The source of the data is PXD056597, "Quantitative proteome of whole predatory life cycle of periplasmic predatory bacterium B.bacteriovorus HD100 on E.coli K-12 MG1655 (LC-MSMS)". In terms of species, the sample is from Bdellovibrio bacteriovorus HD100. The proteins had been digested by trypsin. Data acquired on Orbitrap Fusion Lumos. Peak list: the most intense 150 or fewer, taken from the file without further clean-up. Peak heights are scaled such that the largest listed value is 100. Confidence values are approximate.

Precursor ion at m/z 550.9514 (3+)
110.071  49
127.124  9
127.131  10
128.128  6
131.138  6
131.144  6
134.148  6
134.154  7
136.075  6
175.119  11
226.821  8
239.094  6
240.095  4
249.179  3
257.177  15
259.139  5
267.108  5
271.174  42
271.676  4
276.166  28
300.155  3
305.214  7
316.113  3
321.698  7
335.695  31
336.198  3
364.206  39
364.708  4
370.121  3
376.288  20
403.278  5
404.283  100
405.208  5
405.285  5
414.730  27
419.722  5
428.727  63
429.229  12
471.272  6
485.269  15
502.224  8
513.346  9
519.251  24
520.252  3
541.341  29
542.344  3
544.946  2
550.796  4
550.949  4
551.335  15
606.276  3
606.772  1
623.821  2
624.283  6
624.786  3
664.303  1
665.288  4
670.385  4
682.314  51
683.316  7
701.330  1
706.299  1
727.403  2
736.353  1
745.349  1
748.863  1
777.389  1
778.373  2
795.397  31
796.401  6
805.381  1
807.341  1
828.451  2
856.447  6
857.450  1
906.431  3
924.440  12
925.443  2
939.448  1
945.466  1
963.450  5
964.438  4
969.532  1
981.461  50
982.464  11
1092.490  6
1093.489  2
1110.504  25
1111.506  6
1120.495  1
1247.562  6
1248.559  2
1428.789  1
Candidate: (+304.21)-VHEGELYNETR
ID confidence: 0.99
Chemical formula: C65[13C]7H112N18[15N]2O24
Error: -0.6 ppm
Bond coverage: 10 of 10
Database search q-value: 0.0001
Organism: Bdellovibrio bacteriovorus
Measured neutral mass: 1649.832 Da
Explained peaks:
* 110.071 = imm(H)
* 127.124 = reporter
* 127.131 = reporter
* 128.128 = reporter
* 131.138 = reporter
* 131.144 = reporter
* 134.148 = reporter
* 134.154 = reporter
* 136.075 = imm(Y)
* 175.119 = y1
* 259.139 = y2-NH3
* 267.108 = int(HE)
* 271.174 = b2^2
* 271.676 = b2^2 iso1
* 276.166 = y2
* 300.155 = int(GEL)
* 305.214 = tag ion
* 316.113 = int(EGE)
* 335.695 = b3^2
* 336.198 = b3^2 iso1
* 364.206 = b4^2
* 364.708 = b4^2 iso1
* 376.288 = a1
* 404.283 = b1
* 405.208 = y3
* 405.285 = b1 iso1
* 419.722 = b5-H2O^2
* 428.727 = b5^2
* 429.229 = b5^2 iso1
* 485.269 = b6^2
* 502.224 = y4-NH3
* 513.346 = a2
* 519.251 = y4
* 520.252 = y4 iso1
* 541.341 = b2
* 542.344 = b2 iso1
* 544.946 = p-H2O^3
* 550.949 = p^3
* 623.821 = b8^2
* 624.283 = y10^2
* 624.786 = y10^2 iso1
* 664.303 = y5-H2O
* 665.288 = y5-NH3
* 670.385 = b3
* 682.314 = y5
* 683.316 = y5 iso1
* 727.403 = b4
* 777.389 = y6-H2O
* 778.373 = y6-NH3
* 795.397 = y6
* 796.401 = y6 iso1
* 828.451 = a5
* 856.447 = b5
* 857.450 = b5 iso1
* 906.431 = y7-H2O
* 924.440 = y7
* 925.443 = y7 iso1
* 963.450 = y8-H2O
* 964.438 = y8-NH3
* 969.532 = b6
* 981.461 = y8
* 982.464 = y8 iso1
* 1092.490 = y9-H2O
* 1093.489 = y9-H2O iso1
* 1110.504 = y9
* 1111.506 = y9 iso1
* 1247.562 = y10
* 1248.559 = y10 iso1